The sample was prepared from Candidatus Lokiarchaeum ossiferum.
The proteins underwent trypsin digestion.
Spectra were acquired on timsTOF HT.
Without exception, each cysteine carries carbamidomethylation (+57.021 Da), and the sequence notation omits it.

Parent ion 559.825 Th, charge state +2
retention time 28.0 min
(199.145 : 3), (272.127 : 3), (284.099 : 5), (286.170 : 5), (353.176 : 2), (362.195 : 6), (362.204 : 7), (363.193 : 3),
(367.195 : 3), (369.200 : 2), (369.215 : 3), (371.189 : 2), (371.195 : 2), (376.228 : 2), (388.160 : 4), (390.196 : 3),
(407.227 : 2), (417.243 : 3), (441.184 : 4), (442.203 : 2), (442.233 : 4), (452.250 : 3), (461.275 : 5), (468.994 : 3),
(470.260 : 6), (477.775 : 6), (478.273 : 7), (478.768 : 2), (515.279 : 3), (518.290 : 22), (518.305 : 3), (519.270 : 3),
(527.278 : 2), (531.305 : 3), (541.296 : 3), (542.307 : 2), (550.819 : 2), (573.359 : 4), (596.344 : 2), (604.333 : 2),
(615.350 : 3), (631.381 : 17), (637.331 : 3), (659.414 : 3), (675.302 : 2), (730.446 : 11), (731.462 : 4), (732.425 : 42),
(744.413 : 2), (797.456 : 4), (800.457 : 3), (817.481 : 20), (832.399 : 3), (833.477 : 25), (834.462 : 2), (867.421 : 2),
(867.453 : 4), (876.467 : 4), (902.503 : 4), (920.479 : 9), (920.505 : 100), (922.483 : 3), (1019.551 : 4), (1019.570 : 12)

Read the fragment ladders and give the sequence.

The 2+ precursor ion, m/z 559.825, has neutral mass 1117.635 Da.

The y ions, taken from the C-terminus, build up from water plus a proton (19.018):
y? 362.204: +343.186 = a gap, not read here
y? 461.275: +99.071 = V
y? 518.290: +57.015 = G
y? 631.381: +113.091 = L/I
y? 732.425: +101.044 = T
y? 833.477: +101.052 = T
y? 920.505: +87.028 = S
y? 1019.570: +99.065 = V
From the last y ion up to MH+: 99.07 = V

These steps get as far as VVSTTLGV[343.186], leaving the gaps open. Each L may be isoleucine.

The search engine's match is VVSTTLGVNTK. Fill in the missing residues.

NTK accounts for the 343.186 gap (calc. 343.186).
Whole peptide: calculated 1117.634 Da, measured 1117.635.

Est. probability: 99%
Ion assignments: 199.145 [b2]; 362.204 [y3]; 369.215 [b4-H2O]; 417.243 [y8^2]; 452.250 [y9-NH3^2]; 461.275 [y4]; 470.260 [b5-H2O]; 518.290 [y5]; 550.819 [p-H2O^2]; 631.381 [y6]; 732.425 [y7]; 833.477 [y8]; 902.503 [y9-H2O]; 920.505 [y9]; 1019.570 [y10]